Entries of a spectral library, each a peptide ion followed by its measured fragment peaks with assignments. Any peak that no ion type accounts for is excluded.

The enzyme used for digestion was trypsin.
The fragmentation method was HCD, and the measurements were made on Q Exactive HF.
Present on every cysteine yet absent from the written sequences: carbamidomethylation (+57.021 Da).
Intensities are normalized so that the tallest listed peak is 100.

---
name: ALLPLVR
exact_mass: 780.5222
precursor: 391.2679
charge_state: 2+
moz: [597.409, 580.385, 484.325, 467.299, 387.272, 370.243, 310.214, 299.212, 274.188, 257.163, 242.666, 227.176, 211.144, 199.181, 185.129, 183.150, 175.119, 158.093, 157.134]
int: [31, 3, 100, 9, 10, 2, 2, 1, 6, 4, 24, 7, 7, 29, 36, 6, 24, 2, 50]
annotation: ["y5", "y5-17", "y4", "y4-17", "y3", "y3-17", "internal PLV", "y5^2+", "y2", "y2-17", "y4^2+", "internal LL", "internal LP", "internal LL-28", "b2", "internal LP-28", "y1", "y1-17", "a2"]
Confidence: 95%

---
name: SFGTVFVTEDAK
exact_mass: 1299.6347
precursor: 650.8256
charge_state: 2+
moz: [1066.542, 1049.522, 1048.532, 1009.531, 908.474, 809.405, 662.336, 563.268, 474.233, 462.220, 405.212, 393.178, 375.167, 346.125, 333.176, 292.131, 258.146, 240.134, 235.108, 218.150, 207.113, 201.123, 200.140, 159.076, 147.114, 130.087, 129.103, 120.081]
int: [27, 4, 7, 5, 15, 46, 18, 28, 4, 8, 4, 6, 13, 5, 8, 10, 6, 10, 24, 15, 100, 7, 7, 10, 15, 5, 18, 20]
annotation: ["y10", "y10-17", "y10-18", "y9", "y8", "y7", "y6", "y5", "b5-18", "y4", "internal FGTV", "b4", "b4-18", "internal TED", "y3", "b3", "internal GTV", "internal GTV-18", "b2", "y2", "a2", "y2-17", "y2-18", "internal GT", "y1", "y1-17", "y1-18", "immonium F"]
Confidence: 99%